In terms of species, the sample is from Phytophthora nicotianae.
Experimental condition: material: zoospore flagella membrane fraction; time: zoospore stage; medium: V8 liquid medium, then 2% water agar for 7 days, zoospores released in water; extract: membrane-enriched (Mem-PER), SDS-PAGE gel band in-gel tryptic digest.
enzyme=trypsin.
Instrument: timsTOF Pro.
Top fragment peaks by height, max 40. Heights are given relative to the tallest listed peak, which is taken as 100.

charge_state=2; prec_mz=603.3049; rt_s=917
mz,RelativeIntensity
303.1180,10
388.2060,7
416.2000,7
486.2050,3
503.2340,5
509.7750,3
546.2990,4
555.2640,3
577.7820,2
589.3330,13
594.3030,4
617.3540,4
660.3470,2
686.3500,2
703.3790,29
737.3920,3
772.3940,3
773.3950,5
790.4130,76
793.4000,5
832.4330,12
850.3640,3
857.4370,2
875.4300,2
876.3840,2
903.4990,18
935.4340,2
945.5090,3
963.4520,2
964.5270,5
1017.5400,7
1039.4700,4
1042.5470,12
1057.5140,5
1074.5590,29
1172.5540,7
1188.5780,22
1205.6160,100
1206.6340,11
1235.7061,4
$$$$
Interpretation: MGNLSNTELAR, probability 99%
Mass error: +6.8 ppm; Backbone bonds with an ion: 6 of 10; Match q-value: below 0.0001; Residues the ladder does not order: T7-R11
What each peak is:
ion	m/z
b3+	303.1180
a4+	388.2060
b4+	416.2000
b5-NH3+	486.2050
b5+	503.2340
y5+	589.3330
precursor-H2O++	594.3030
y6-NH3+	686.3500
y6+	703.3790
y7-H2O+	772.3940
y7+	790.4130
y8+	903.4990
y9+	1017.5400
y10+	1074.5590